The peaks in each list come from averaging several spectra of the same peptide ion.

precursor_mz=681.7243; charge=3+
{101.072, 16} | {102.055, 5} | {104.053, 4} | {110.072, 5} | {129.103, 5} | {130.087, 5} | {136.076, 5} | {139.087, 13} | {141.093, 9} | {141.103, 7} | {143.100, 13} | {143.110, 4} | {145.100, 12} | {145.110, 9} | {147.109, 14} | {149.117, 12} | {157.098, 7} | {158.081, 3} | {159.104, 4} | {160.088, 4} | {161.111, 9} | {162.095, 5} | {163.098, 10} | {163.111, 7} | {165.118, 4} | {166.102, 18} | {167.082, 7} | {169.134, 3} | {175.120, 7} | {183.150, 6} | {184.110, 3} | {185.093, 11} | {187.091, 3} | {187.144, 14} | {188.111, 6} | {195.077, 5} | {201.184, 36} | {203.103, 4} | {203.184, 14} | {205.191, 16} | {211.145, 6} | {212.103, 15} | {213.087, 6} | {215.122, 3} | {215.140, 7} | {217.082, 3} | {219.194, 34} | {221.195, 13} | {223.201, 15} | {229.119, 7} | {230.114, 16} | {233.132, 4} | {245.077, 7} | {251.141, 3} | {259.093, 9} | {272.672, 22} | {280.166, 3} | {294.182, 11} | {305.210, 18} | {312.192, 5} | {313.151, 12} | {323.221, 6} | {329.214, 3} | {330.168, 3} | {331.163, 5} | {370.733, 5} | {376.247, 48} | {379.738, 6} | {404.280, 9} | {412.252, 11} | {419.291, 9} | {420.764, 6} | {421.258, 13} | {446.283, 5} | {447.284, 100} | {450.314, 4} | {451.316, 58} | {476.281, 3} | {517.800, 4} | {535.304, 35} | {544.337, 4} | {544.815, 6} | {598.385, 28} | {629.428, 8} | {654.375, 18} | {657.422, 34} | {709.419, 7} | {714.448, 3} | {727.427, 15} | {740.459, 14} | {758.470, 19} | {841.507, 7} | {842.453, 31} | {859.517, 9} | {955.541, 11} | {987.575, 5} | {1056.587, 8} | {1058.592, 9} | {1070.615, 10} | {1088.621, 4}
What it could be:
1. (+304.21)-AAPLTTQTIDEFK(+304.21) (confident, 99%)
Modified residues: an iTRAQ 8-plex tag on the N-terminus and an iTRAQ 8-plex tag on K13
Molecular formula: C78[13C]14H151N21[15N]2O28
Explained intensity: 44%
Bond coverage: 12 of 12
Protein: Endonuclease 4 (nfo, P0A6C1)
Location: 41-53
Order not fixed by the main ion series: none
Matched peaks:
immonium Q 101.07
immonium E 102.06
internal PLT-H2O 294.18
tag ion 305.21
internal PLT 312.19
internal TTQ-H2O 313.15
internal TID 330.17
internal TTQ 331.16
b1 376.25
a2 419.29
b2 447.28
y1 451.32
b3 544.34
y2 598.39
a4 629.43
b4 657.42
y3-H2O 709.42
y3 727.43
b5-H2O 740.46
b5 758.47
b6-H2O 841.51
y4 842.45
b6 859.52
y5 955.54
b7 987.58
y6 1056.59
b8-H2O 1070.62
b8 1088.62

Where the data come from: The sample was prepared from Escherichia coli. Fragmentation mode: HCD.